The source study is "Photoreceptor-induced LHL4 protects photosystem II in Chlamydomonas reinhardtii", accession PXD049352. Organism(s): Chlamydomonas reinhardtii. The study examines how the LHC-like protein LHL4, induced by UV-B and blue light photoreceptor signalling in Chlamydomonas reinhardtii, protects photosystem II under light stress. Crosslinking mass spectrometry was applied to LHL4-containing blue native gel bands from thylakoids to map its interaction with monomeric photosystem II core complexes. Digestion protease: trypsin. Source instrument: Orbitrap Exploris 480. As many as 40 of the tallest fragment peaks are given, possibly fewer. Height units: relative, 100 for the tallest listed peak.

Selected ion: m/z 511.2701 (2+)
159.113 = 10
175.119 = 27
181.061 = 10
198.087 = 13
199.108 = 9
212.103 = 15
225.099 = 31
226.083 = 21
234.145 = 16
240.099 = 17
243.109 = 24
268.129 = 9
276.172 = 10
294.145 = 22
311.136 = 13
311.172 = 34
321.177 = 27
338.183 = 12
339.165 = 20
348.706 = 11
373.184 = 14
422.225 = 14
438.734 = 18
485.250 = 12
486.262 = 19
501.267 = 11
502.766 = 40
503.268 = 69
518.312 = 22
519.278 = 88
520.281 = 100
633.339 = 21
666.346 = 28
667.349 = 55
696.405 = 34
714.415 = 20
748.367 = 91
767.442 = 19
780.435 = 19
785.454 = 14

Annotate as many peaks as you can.
234.145 y2 +SK
321.177 y3 +S
422.225 y4 +T
519.278 y5 +P
666.346 y6 +F
243.109 b2 +QN
501.267 y5-H2O
225.099 b2-H2O
226.083 b2-NH3
338.183 b3-H2O
339.165 b3-NH3
485.250 b4-H2O
199.108 int PT

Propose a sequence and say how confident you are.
{"QNIFPTSSK": "99%"}